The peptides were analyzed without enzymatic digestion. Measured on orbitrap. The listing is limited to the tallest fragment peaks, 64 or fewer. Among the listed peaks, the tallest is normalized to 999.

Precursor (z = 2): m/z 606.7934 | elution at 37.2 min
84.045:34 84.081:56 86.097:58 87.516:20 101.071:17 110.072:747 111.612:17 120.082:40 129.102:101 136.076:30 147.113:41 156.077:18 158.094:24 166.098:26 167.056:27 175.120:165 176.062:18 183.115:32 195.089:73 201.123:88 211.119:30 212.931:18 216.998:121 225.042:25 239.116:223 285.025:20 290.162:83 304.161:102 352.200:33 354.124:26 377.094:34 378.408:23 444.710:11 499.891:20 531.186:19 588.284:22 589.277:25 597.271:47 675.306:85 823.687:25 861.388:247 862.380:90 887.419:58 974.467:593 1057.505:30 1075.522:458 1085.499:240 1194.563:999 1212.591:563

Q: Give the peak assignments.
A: 175.12: y1 +R, 304.16: y2 +E, 675.31: y5 +QNE, 861.39: y6 +W, 974.47: y7 +L, 1075.52: y8 +T, 239.12: b2 +HT, 352.20: b3 +L, 158.09: y1-NH3, 1057.51: y8-H2O, 211.12: a2, 84.05: Imm-E-H2O, 86.10: Imm-L/I, 101.07: Imm-Q, 110.07: Imm-H

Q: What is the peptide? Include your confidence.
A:
* HTLWQNEER (prob. 99%)

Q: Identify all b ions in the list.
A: b2 and b3.

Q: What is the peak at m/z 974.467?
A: That peak, m/z 974.467, is y7: the last 7 residues (LWQNEER), charge 1+.

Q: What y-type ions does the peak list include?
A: y1, y2, y5, y6, y7 and y8.